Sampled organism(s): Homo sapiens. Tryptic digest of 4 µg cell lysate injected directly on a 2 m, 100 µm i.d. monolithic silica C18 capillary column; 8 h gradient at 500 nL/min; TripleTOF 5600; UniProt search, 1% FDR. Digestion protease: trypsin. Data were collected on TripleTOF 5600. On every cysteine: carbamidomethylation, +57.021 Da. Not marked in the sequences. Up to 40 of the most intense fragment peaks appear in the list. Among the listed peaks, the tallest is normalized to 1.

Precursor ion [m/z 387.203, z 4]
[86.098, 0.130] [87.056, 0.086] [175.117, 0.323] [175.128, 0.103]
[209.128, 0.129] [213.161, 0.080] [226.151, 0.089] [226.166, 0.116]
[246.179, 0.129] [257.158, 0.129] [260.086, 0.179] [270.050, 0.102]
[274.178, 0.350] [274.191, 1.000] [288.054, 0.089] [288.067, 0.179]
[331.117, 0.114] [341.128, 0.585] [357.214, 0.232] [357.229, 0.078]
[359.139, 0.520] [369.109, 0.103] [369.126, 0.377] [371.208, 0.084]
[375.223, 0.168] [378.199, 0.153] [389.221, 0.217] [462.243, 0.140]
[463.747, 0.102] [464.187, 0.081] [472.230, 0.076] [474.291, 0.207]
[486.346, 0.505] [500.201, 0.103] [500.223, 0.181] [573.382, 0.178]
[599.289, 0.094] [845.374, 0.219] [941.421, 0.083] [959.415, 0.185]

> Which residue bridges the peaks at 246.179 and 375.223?
For a gap of 129.044, the match is glutamate (E), with residue mass 129.043.

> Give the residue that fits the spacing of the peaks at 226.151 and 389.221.
Observed difference: 163.070. Matching residue: tyrosine (Y). Residue mass: 163.063.

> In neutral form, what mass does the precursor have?
1544.783 Da [(m/z − 1.00728) × 4].

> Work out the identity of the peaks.
246.179 [y2 +VK] | 375.223 [y3 +E] | 474.291 [y4 +V] | 226.151 [b2 +KP] | 389.221 [b3 +Y] | 845.374 [b7] | 959.415 [b8 +N] | 357.214 [y3-H2O] | 209.128 [b2-NH3] | 371.208 [b3-H2O] | 86.098 [imm(L/I)] | 87.056 [imm(N)]

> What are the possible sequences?
* KPYPDDENLVEVK	good

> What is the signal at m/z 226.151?
The peak at m/z 226.151 is b2: the first 2 residues (KP), charge 1+.

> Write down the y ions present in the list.
y2, y3 and y4.

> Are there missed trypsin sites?
No, none.